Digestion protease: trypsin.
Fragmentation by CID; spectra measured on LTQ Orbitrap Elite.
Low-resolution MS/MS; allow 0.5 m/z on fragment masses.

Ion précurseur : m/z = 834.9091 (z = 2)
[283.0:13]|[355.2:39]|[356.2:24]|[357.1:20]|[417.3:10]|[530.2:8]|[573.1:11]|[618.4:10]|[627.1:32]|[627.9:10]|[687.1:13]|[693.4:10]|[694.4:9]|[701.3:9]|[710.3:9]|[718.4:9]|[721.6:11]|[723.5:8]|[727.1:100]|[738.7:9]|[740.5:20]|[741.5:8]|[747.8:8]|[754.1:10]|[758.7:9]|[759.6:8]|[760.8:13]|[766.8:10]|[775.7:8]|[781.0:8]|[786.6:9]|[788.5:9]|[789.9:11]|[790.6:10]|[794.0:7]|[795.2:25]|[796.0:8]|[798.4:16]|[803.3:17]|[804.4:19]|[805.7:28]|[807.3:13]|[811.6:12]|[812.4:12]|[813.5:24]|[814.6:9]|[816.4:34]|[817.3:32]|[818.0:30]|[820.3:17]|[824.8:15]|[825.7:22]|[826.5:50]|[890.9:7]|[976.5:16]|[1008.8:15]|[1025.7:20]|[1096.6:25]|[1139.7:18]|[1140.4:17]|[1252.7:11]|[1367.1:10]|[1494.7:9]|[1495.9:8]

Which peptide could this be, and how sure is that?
{"SEAERAGQFYINQR": "firm"}

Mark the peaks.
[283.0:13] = unknown|[355.2:39] = unknown|[356.2:24] = unknown|[357.1:20] = unknown|[417.3:10] = b4 or y3|[530.2:8] = y4|[573.1:11] = b5|[618.4:10] = unknown|[627.1:32] = y10^2 or b11^2|[627.9:10] = unknown|[687.1:13] = unknown|[693.4:10] = y5|[694.4:9] = unknown|[701.3:9] = b7|[710.3:9] = unknown|[718.4:9] = unknown|[721.6:11] = unknown|[723.5:8] = unknown|[727.1:100] = y12^2|[738.7:9] = unknown|[740.5:20] = unknown|[741.5:8] = unknown|[747.8:8] = unknown|[754.1:10] = unknown|[758.7:9] = unknown|[759.6:8] = unknown|[760.8:13] = unknown|[766.8:10] = unknown|[775.7:8] = unknown|[781.0:8] = unknown|[786.6:9] = unknown|[788.5:9] = unknown|[789.9:11] = unknown|[790.6:10] = unknown|[794.0:7] = unknown|[795.2:25] = unknown|[796.0:8] = unknown|[798.4:16] = unknown|[803.3:17] = unknown|[804.4:19] = unknown|[805.7:28] = unknown|[807.3:13] = unknown|[811.6:12] = b8-H2O|[812.4:12] = b8-NH3|[813.5:24] = unknown|[814.6:9] = unknown|[816.4:34] = unknown|[817.3:32] = unknown|[818.0:30] = unknown|[820.3:17] = unknown|[824.8:15] = unknown|[825.7:22] = unknown|[826.5:50] = unknown|[890.9:7] = unknown|[976.5:16] = b9|[1008.8:15] = unknown|[1025.7:20] = y8|[1096.6:25] = y9|[1139.7:18] = b10|[1140.4:17] = unknown|[1252.7:11] = y10 or b11|[1367.1:10] = unknown|[1494.7:9] = b13|[1495.9:8] = b13 M+1

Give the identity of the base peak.
That peak, m/z 727.1, is y12^2: the last 12 residues (AERAGQFYINQR), charge 2+.

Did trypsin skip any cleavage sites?
Total missed: 1 (after R5).

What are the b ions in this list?
b5, b7, b9, b10 and b13.

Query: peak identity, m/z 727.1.
The ion observed at m/z 727.1 is y12^2. It represents the last 12 residues (AERAGQFYINQR), charge 2+.